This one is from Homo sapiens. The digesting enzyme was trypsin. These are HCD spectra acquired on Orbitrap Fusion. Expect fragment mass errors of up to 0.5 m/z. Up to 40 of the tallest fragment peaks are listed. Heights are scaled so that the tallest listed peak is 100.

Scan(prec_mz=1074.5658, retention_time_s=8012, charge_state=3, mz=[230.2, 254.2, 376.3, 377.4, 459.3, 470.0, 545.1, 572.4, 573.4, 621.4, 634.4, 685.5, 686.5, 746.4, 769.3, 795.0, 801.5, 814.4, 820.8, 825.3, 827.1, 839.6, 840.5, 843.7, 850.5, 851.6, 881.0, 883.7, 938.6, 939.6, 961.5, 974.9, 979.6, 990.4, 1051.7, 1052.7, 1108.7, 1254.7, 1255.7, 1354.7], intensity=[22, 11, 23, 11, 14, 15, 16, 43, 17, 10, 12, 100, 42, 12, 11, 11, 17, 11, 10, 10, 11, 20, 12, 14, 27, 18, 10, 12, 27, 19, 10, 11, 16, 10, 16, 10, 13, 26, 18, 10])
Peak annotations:
376.3	y1
634.4	y3
850.5	y5
979.6	y6
1254.7	y8
459.3	b3
230.2	b3++
572.4	b4
685.5	b5
839.6	b7
938.6	b8
1051.7	b9
1108.7	b10
746.4	y4-NH3
961.5	y6-H2O
573.4	b4 iso1
686.5	b5 iso1
840.5	b7 iso1
851.6	y5 iso1
939.6	b8 iso1
1052.7	b9 iso1
1255.7	y8 iso1
Candidate: [TMT6plex]-ASAILPGVLGSETLSNEVFQESEEEK[TMT6plex] (confidence 90%)
Chemical formula: C135[13C]8H231N31[15N]2O50
Calculated mass: 3220.6757 Da
Cleavages seen: 12 of 25
Protein match: Protein Niban 1 (NIBAN1, Q9BZQ8)
Organism: Homo sapiens
Precursor neutral mass: 3220.676 Da